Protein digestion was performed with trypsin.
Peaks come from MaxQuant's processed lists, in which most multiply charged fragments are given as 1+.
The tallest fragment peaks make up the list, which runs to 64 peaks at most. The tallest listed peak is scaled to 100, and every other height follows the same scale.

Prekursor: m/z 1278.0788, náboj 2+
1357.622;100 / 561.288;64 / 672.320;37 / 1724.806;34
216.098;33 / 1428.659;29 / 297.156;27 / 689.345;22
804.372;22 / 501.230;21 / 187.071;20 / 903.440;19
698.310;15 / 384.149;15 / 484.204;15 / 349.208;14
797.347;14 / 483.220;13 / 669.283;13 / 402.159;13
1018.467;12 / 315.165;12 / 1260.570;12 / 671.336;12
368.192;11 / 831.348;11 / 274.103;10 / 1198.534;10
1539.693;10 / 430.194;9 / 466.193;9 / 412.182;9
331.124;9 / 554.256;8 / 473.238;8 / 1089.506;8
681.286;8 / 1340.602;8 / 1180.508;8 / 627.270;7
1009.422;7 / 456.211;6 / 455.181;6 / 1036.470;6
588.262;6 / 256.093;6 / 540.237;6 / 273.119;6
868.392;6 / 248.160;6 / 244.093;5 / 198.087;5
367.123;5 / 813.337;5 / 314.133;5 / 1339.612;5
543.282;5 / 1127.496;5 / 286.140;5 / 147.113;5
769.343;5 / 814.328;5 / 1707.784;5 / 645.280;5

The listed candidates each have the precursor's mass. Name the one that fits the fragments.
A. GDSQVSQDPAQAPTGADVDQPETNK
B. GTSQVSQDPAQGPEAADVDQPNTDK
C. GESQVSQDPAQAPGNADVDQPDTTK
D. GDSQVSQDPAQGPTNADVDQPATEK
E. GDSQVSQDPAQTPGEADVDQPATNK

Answer: C (GESQVSQDPAQAPGNADVDQPDTTK).

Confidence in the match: 0.99
Peak labels:
147.113  y1
187.071  b2
198.087  SQ-H2O internal
216.098  SQ internal
244.093  QD internal
248.160  y2
256.093  b3-H2O
274.103  b3
286.140  ADV internal
297.156  PAQ internal
314.133  PDT internal
315.165  SQV internal
331.124  SQD internal
349.208  y3
368.192  PAQA internal
384.149  b4-H2O
402.159  b4
412.182  QDPA internal
430.194  VSQD internal
473.238  a5
483.220  b5-H2O
484.204  b5-NH3
501.230  b5
543.282  y5-H2O
554.256  PGNADV internal
561.288  y5
588.262  b6
671.336  y6-H2O
672.320  y6-NH3
689.345  y6
698.310  b7-H2O
804.372  y7
813.337  b8-H2O
814.328  b8-NH3
831.348  b8
903.440  y8
1018.467  y9
1089.506  y10
1127.496  b11
1198.534  b12
1260.570  y12
1339.612  y13-H2O
1340.602  y13-NH3
1357.622  y13
1428.659  y14
1539.693  y15-NH3
1707.784  y17-NH3
1724.806  y17